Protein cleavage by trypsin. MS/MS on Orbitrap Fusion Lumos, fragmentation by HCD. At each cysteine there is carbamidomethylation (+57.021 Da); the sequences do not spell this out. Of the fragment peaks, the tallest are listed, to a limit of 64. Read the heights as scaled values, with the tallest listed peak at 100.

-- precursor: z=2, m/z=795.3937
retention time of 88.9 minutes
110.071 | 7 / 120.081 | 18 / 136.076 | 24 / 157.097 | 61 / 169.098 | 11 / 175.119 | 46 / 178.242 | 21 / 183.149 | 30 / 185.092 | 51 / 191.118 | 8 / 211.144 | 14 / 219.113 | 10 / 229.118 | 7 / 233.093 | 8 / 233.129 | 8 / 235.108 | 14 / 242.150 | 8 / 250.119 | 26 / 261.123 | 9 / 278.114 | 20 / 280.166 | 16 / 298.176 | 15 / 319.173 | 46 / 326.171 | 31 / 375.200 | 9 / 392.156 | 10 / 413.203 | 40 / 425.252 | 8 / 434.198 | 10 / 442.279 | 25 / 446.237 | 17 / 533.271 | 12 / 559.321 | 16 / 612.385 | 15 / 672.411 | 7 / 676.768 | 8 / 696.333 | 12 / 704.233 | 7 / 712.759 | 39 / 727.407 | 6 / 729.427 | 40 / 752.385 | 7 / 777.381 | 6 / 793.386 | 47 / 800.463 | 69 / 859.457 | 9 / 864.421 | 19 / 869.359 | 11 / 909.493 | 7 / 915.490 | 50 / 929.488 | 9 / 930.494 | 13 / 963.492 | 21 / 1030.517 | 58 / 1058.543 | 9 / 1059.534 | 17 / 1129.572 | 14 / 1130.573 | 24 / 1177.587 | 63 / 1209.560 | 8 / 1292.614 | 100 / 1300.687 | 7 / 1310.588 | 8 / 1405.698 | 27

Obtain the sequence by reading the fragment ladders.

Precursor m/z 795.3937, charge 2+, neutral mass 1588.773 Da.

y fragments, read from the C-terminus, starting with one water and one proton (19.018):
y1 175.119: +156.101 = R
y3 375.200: +200.081 = possibly A + E (order not shown)
y4 446.237: +71.037 = A
y5 559.321: +113.084 = L/I
y6 672.411: +113.090 = L/I
y7 729.427: +57.016 = G
y8 800.463: +71.036 = A
y9 915.490: +115.027 = D
y10 1030.517: +115.027 = D
y11 1177.587: +147.070 = F
y12 1292.614: +115.027 = D
y13 1405.698: +113.084 = L/I
Interval from the last y ion to the full peptide (MH+): 184.08 = possibly P + S (order not shown)

b ladder, starting at 1.007 for a proton, read from the N-terminus:
b2 185.092: +184.085 = possibly P + S (order not shown)
b3 298.176: +113.084 = L/I
b4 413.203: +115.027 = D

What the steps support is [184.085 Da]LDFDDAGLLA[200.081 Da]R; they leave the rest open. Any L could be I.

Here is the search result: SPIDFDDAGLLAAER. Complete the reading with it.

184.085: SP, 184.085 by calculation
200.081: AE, 200.080 by calculation
Total: 1588.773 Da calculated, 1588.773 Da from the precursor.

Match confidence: confident, 99%
Fragment annotation:
1292.614,y12
800.463,y8
1177.587,y11
157.097,a2
1030.517,y10
185.092,b2
915.490,y9
175.119,y1
413.203,b4
729.427,y7
326.171,internal PID
183.149,internal PI-CO
1405.698,y13
120.081,Imm-F
446.237,y4
280.166,b3-H2O
559.321,y5
298.176,b3
211.144,internal PI
375.200,y3
242.150,internal AGL
672.411,y6
229.118,internal ID
Looks chimeric with: FAAGLAEAMDAVPGIR, 2+, precursor 794.91. Ions: b2 219.113, y4 442.279, y6 612.385, y7 727.407, y9 929.488, y11 1129.572